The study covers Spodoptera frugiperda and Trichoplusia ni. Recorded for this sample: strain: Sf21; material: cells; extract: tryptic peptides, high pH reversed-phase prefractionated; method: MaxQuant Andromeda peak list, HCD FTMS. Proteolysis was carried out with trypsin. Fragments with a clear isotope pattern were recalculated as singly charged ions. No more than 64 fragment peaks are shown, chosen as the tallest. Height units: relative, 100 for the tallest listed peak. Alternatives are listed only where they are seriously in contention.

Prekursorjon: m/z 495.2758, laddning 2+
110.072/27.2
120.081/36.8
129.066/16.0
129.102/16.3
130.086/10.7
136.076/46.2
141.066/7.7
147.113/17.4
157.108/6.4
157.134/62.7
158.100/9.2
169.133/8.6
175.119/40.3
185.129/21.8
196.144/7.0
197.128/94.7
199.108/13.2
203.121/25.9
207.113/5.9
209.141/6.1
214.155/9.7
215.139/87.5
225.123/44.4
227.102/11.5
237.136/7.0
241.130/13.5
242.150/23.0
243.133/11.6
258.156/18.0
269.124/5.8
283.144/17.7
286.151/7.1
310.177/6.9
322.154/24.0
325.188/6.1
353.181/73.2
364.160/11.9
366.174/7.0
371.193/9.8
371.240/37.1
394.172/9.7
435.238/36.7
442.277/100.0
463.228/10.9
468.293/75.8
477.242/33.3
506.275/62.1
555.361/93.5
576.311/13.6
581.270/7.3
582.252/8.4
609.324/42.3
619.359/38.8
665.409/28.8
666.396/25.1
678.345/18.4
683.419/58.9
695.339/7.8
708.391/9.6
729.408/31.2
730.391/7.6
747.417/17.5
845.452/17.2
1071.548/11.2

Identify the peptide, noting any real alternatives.
ELQLAIM[Oxidation]R - 99%

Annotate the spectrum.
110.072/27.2 unknown
120.081/36.8 unknown
129.066/16.0 unknown
129.102/16.3 unknown
130.086/10.7 unknown
136.076/46.2 unknown
141.066/7.7 unknown
147.113/17.4 unknown
157.108/6.4 y1-H2O
157.134/62.7 unknown
158.100/9.2 unknown
169.133/8.6 unknown
175.119/40.3 y1
185.129/21.8 unknown
196.144/7.0 unknown
197.128/94.7 unknown
199.108/13.2 unknown
203.121/25.9 unknown
207.113/5.9 unknown
209.141/6.1 unknown
214.155/9.7 unknown
215.139/87.5 a2
225.123/44.4 b2-H2O
227.102/11.5 unknown
237.136/7.0 unknown
241.130/13.5 unknown
242.150/23.0 unknown
243.133/11.6 b2
258.156/18.0 y2-CH4SO
269.124/5.8 unknown
283.144/17.7 unknown
286.151/7.1 unknown
310.177/6.9 unknown
322.154/24.0 y2
325.188/6.1 unknown
353.181/73.2 b3-H2O
364.160/11.9 unknown
366.174/7.0 unknown
371.193/9.8 b3
371.240/37.1 y3-CH4SO
394.172/9.7 unknown
435.238/36.7 y3
442.277/100.0 y4-CH4SO
463.228/10.9 unknown
468.293/75.8 unknown
477.242/33.3 unknown
506.275/62.1 y4
555.361/93.5 y5-CH4SO
576.311/13.6 unknown
581.270/7.3 unknown
582.252/8.4 unknown
609.324/42.3 unknown
619.359/38.8 y5
665.409/28.8 unknown
666.396/25.1 unknown
678.345/18.4 unknown
683.419/58.9 y6-CH4SO
695.339/7.8 unknown
708.391/9.6 unknown
729.408/31.2 unknown
730.391/7.6 y6-NH3
747.417/17.5 y6
845.452/17.2 unknown
1071.548/11.2 unknown

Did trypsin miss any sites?
Zero missed sites.

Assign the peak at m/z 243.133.
The signal at m/z 243.133 is annotated b2: the first 2 residues (EL), charge 1+.

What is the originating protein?
Protein purity of essence isoform X1 (LOC118262946, A0A9R0DUV4, Spodoptera frugiperda), residues 3080 to 3087; number of other genes with the same peptide: 3.

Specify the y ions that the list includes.
y1, y2, y3, y4, y5 and y6.